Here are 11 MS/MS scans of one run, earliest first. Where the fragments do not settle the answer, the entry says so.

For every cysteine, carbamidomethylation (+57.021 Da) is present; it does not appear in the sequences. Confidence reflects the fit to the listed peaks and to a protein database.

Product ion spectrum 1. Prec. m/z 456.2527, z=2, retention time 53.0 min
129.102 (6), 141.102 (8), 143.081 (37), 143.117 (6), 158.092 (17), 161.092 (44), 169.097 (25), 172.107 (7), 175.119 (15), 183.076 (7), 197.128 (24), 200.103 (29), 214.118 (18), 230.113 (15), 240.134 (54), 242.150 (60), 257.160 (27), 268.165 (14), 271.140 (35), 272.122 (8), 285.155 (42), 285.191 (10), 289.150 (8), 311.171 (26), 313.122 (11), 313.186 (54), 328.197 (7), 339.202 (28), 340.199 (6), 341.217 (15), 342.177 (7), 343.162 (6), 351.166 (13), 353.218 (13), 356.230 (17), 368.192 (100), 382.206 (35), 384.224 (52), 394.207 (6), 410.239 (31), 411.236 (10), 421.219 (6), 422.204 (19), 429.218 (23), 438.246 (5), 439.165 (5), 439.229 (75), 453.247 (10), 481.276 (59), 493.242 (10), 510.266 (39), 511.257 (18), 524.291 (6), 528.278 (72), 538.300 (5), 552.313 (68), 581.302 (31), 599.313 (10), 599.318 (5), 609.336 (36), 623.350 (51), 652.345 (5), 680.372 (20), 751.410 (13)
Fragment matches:
368.19 int(PAAQ)
439.23 int(PAAQA)
528.28 y6
552.31 b7
242.15 b3
481.28 b6
240.13 int(AAP)
313.19 b4
384.22 b5
623.35 b8
161.09 y2
143.08 b2
271.14 y3-H2O
339.20 int(VAAP)
311.17 int(AAPA)
356.23 a5
751.41 b9
285.19 a4
599.31 y7
289.15 y3
272.12 y3-NH3
342.18 y4-H2O
343.16 y4-NH3
Possible sequences:
1. AAVAAPAAQAA - 0.99
Monoisotopic mass: 910.4872 Da; Observed mass: 910.491 Da

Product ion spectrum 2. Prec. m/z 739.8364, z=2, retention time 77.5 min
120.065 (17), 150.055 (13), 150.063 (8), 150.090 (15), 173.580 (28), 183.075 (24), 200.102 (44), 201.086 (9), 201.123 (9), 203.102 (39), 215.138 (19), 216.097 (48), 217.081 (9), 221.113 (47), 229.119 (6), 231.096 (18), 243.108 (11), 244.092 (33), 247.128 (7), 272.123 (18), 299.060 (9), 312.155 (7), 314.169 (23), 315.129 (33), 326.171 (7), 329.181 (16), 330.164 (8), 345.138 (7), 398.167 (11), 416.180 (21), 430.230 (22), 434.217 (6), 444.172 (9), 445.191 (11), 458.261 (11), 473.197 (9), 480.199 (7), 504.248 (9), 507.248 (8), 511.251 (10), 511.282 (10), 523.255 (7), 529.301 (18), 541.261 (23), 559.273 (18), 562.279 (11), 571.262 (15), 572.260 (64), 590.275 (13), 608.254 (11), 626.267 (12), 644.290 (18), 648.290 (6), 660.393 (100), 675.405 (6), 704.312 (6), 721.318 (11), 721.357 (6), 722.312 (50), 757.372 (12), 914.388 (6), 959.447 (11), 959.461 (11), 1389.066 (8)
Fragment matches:
221.11 y2
200.10 b2
203.10 y2-H2O
315.13 b3
183.08 b2-NH3
416.18 b4
644.29 b6
120.07 y1
757.37 b7
626.27 b6-H2O
398.17 b4-H2O
445.19 int(DTLD)
608.25 y6
511.25 b5-H2O
330.16 int(DTL)
312.16 int(DTL-H2O)
480.20 y5
345.14 int(QDT)
Possible sequences:
1. AQDTLDLNQDGSTT - 0.99
Monoisotopic mass: 1477.6532 Da; Observed mass: 1477.658 Da

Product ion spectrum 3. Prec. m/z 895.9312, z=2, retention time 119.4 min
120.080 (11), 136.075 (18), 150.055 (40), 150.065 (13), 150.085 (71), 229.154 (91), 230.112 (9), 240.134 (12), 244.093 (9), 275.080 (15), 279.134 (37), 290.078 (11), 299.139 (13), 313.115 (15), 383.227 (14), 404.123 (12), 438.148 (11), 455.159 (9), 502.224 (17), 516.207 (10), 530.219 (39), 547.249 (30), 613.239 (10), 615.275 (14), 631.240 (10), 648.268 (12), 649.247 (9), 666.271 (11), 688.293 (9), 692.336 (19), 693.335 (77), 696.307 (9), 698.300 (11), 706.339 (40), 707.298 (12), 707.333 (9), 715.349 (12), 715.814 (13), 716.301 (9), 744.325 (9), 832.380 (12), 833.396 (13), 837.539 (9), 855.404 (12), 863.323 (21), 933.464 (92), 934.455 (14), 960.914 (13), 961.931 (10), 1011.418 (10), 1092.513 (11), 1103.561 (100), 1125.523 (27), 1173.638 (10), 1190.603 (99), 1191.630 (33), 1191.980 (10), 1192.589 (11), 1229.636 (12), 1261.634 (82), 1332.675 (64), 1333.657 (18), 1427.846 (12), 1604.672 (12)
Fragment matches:
1103.56 y11
1190.60 y12
933.46 y9
1261.63 y13
1332.68 y14
706.34 y7
530.22 b6
1125.52 b13-NH3
502.22 a6
688.29 b8
230.11 int(AAS)
Possible sequences:
1. GSNEAAASGIVQGSQETGK - 0.85
Monoisotopic mass: 1789.8442 Da; Observed mass: 1789.848 Da

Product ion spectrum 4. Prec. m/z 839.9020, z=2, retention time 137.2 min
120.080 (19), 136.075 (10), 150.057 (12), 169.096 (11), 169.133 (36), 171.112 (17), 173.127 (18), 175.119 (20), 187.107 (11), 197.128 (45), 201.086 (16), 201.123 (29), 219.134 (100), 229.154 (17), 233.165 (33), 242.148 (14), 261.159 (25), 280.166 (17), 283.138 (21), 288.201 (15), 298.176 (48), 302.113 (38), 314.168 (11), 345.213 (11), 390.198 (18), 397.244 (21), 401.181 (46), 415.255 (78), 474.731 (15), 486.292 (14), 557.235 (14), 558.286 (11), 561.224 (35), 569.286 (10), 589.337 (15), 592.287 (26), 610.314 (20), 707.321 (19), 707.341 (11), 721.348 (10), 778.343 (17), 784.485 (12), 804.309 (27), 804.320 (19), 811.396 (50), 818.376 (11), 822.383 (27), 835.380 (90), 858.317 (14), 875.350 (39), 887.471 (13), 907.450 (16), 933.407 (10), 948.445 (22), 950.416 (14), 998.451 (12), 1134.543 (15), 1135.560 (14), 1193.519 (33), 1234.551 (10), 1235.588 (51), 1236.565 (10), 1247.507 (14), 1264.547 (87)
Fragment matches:
219.13 y2
1264.55 b12
415.26 y4
298.18 int(PVT)
233.17 a2
1193.52 b11
201.12 y2-H2O
261.16 b2
283.14 int(PAN)
397.24 y4-H2O
120.08 immonium F
390.20 b3
280.17 int(PVT-H2O)
950.42 b8
486.29 y5
818.38 b7-NH3
558.29 b5
136.08 immonium Y
Possible sequences:
1. LFEPANYDAGDAPVTV - 0.90
Monoisotopic mass: 1677.7886 Da; Observed mass: 1677.789 Da

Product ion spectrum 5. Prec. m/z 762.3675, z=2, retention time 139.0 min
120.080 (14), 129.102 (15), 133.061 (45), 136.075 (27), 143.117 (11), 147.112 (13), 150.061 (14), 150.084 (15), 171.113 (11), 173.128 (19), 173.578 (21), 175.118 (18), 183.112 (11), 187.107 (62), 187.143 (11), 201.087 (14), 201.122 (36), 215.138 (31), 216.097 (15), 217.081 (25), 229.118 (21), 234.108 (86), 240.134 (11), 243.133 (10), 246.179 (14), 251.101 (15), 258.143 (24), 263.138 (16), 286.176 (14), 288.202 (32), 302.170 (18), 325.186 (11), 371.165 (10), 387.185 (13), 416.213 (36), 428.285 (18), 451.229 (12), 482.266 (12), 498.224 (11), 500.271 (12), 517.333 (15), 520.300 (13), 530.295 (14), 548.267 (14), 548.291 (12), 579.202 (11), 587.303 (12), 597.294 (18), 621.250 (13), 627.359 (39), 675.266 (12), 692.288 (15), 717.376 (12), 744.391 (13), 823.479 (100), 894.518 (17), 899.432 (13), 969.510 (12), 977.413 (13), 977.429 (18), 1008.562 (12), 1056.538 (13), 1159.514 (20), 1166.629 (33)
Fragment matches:
234.11 y2
133.06 y1
416.21 y4-H2O
201.12 a2
136.08 immonium Y
217.08 y2-NH3
258.14 int(GIS)
229.12 b2
1159.51 b11-H2O
302.17 int(SLT)
216.10 y2-H2O
692.29 b6
977.41 b9
621.25 b5
675.27 b6-NH3
587.30 y6-NH3
240.13 int(GIS-H2O)
Possible sequences:
1. LDYNDALDGISLTN - 0.90
Monoisotopic mass: 1522.7151 Da; Observed mass: 1522.720 Da

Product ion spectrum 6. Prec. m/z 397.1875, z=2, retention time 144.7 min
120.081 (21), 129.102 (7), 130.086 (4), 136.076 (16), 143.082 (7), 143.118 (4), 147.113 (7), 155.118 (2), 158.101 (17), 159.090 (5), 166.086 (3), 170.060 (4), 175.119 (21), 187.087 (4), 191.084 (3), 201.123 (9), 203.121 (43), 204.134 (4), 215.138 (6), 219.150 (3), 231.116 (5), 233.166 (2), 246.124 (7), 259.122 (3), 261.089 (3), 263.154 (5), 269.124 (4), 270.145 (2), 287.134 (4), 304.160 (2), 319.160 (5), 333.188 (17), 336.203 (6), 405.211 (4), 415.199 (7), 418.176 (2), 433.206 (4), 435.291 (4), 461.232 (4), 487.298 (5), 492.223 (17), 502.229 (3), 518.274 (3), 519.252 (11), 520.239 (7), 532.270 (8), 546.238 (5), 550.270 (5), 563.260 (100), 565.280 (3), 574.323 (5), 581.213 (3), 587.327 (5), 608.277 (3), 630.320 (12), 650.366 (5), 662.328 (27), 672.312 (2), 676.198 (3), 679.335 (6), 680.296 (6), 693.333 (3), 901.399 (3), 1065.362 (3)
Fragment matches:
563.26 y5
203.12 a2
662.33 y6
175.12 y1
492.22 y4
546.24 y5-NH3
231.12 b2
287.13 y2-NH3
261.09 int(ME)
418.18 y3-NH3
304.16 y2
Possible sequences:
1. MVAGMER - 0.99
Monoisotopic mass: 792.3622 Da; Observed mass: 792.360 Da

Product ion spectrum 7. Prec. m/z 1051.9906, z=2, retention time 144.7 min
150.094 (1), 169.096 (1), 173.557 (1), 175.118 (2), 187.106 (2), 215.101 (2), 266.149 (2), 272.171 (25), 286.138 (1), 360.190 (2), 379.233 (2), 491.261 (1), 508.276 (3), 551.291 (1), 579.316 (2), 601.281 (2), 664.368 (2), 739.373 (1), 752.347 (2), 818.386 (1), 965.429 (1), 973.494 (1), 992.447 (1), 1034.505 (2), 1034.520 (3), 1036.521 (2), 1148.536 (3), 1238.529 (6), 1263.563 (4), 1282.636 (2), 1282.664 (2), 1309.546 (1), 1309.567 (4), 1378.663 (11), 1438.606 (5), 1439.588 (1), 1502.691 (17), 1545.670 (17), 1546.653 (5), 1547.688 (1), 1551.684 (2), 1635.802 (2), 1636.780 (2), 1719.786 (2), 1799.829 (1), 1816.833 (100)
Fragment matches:
1502.69 y14
1263.56 y11
1148.54 y10
187.11 b2
175.12 y1
601.28 b6
169.10 b2-H2O
992.45 y8
Possible sequences:
1. VSEGDLPAADGVTWNEAESR - 0.90
Monoisotopic mass: 2101.9552 Da; Observed mass: 2101.967 Da

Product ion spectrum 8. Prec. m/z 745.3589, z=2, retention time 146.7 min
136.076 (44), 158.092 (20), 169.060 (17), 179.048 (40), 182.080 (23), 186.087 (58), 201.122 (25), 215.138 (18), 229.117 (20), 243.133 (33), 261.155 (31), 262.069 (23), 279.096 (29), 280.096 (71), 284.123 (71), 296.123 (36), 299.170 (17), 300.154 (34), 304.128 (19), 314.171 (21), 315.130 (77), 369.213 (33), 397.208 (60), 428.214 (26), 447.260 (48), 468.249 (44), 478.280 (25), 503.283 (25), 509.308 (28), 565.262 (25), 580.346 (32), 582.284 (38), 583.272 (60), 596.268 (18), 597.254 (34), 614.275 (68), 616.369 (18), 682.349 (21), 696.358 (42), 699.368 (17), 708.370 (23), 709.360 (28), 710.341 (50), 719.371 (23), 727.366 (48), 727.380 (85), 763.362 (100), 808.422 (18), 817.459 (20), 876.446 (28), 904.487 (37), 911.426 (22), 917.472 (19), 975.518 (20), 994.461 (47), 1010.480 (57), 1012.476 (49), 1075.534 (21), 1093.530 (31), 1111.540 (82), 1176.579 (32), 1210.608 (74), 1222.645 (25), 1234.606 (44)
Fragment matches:
1111.54 b10
1210.61 b11
280.10 y2
1012.48 b9
994.46 b9-H2O
136.08 immonium Y
179.05 y1
1093.53 b10-H2O
911.43 b8
Possible sequences:
1. GIHPEYVDTVVTC - 0.75
Observed mass: 1488.703 Da

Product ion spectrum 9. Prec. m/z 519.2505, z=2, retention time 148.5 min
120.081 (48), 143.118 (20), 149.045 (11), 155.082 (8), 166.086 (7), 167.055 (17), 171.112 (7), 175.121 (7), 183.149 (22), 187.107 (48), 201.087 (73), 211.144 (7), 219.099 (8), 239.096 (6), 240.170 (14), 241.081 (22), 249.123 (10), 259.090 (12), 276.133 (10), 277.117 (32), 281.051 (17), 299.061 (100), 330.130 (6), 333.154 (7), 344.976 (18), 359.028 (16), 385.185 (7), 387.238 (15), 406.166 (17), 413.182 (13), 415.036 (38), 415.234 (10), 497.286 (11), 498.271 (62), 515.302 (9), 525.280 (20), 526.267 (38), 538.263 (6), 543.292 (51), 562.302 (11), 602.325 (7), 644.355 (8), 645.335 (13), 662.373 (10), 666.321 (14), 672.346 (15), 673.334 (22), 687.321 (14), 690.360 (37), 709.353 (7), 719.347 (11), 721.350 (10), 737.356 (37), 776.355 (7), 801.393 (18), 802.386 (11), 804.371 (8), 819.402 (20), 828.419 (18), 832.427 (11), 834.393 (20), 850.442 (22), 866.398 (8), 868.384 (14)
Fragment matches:
201.09 y2-H2O
543.29 b5
120.08 immonium F
526.27 b5-NH3
690.36 b6
673.33 b6-NH3
525.28 b5-H2O
819.40 b7
801.39 b7-H2O
672.35 b6-H2O
413.18 b4-NH3
415.23 int(FGPI)
276.13 b2
219.10 y2
333.15 b3
330.13 y3-H2O
Possible sequences:
1. QFGPIFEEA - 0.99
Monoisotopic mass: 1036.4866 Da; Observed mass: 1036.486 Da

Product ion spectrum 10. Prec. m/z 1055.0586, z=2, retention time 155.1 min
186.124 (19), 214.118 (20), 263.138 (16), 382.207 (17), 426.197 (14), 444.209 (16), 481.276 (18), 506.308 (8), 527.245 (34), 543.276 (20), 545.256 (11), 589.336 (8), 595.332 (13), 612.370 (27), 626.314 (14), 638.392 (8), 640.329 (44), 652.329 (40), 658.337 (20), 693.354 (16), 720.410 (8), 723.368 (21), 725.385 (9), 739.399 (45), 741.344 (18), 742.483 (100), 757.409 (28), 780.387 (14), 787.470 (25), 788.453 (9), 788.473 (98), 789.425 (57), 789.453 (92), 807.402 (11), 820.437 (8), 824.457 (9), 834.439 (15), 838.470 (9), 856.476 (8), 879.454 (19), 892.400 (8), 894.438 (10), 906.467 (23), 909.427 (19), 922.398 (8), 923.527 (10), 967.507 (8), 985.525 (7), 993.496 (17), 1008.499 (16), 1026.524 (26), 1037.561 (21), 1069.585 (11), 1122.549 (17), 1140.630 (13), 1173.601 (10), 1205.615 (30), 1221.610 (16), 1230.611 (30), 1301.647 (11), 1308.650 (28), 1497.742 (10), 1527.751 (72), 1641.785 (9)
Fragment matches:
739.40 b8-H2O
640.33 b7-H2O
527.25 b6-H2O
757.41 b8
612.37 y6
1037.56 y10
658.34 b7
545.26 b6
1497.74 b15
838.47 b9-H2O
967.51 b10-H2O
856.48 b9
985.53 b10
Possible sequences:
1. TISGDALVVESPVDNPAVNVL - 0.90
Monoisotopic mass: 2108.1001 Da; Observed mass: 2108.103 Da

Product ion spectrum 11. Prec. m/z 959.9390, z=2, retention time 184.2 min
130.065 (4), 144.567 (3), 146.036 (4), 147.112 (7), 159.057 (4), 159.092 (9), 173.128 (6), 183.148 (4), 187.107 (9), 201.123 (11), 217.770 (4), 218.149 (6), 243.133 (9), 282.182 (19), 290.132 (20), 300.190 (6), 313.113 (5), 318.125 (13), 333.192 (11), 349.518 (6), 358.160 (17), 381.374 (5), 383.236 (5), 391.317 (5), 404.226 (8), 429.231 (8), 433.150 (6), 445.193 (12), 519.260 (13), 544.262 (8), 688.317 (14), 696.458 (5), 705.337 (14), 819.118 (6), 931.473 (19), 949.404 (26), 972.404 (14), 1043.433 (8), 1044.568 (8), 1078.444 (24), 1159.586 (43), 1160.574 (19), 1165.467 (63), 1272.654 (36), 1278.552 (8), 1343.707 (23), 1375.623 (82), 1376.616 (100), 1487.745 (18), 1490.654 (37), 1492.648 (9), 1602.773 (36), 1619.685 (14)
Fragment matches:
1376.62 y11 M+1
1375.62 y11
1165.47 y9
1490.65 y12
949.40 y7
1078.44 y8
282.18 b3-H2O
358.16 int(IED)
705.34 y5
688.32 y11 2+
1619.69 y13
519.26 y4
445.19 int(SIED)
333.19 y2
201.12 int(SI)
187.11 b2
243.13 int(IE)
159.09 immonium W
1278.55 y10
544.26 b5
404.23 y3
429.23 b4
147.11 y1
173.13 int(SI-CO)
300.19 b3
Possible sequences:
1. VSIEDPLSEDEWDAWK - 0.99
Monoisotopic mass: 1917.8632 Da; Observed mass: 1917.863 Da

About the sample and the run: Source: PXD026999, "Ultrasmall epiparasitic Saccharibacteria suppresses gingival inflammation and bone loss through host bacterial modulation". The analysed material came from Schaalia odontolytica. The study asks how association with the ultrasmall epibiont Saccharibacteria (TM7) changes its host bacterium Schaalia odontolytica XH001 and its ability to induce periodontal inflammation. Cell wall proteomes of XH001 cultures with and without the TM7 epibiont (5 biological replicates each) were compared by nanoLC-MS/MS. The sample: material: cell wall; medium: brain heart infusion (BHI) broth; time: 24 h growth; extract: mutanolysin-released cell wall proteins. Peptides were produced with trypsin as the protease. Tandem mass spectra were obtained on Orbitrap Fusion.